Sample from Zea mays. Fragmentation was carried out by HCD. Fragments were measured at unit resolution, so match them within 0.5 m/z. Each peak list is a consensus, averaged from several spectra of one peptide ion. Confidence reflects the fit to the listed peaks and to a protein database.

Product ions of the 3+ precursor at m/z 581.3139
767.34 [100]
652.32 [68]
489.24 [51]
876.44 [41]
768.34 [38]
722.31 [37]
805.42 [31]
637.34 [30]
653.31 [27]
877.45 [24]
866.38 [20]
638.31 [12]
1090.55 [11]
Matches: {"KLFFTPAAVDYLNSR": "90%"}
Modifications: none
Chemical formula: C82H124N20O22
Monoisotopic mass: 1740.9199 Da
Stretches of unproven order: K1-T5, P6-A7, L12-R15
Fragment ions: y6 at 767.34, y5 at 652.32, y4 at 489.24, b8 at 876.44, y6 13C at 768.34, b7 at 805.42, b5 at 637.34, y5 13C at 653.31, b8 13C at 877.45, y7 at 866.38, b5 13C at 638.31, b10 at 1090.55